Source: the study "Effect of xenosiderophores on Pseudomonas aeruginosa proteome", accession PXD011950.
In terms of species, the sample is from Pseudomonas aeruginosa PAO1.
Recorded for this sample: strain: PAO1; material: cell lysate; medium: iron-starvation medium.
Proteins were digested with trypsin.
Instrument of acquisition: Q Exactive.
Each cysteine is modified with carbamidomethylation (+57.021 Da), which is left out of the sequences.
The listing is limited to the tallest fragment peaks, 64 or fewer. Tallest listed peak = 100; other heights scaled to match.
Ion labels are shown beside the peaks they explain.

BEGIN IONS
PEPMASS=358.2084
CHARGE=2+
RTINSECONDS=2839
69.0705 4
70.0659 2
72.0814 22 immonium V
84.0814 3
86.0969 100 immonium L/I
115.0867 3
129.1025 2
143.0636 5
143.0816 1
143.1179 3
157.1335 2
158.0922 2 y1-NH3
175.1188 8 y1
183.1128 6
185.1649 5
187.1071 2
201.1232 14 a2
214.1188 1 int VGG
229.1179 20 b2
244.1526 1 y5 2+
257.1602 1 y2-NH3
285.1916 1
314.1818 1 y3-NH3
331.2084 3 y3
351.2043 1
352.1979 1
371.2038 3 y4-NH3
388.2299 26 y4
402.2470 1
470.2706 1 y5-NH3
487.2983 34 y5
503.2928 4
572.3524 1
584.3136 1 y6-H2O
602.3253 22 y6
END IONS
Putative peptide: IDVGGVR
Est. probability: 98%
Theoretical neutral mass: 714.4024 Da
Precursor mass error: -0.3 ppm
From protein: RcnB family protein (PA2562, Q9I0S3)
Taxon: Pseudomonas aeruginosa
Residues whose order the peaks leave open: G5-V6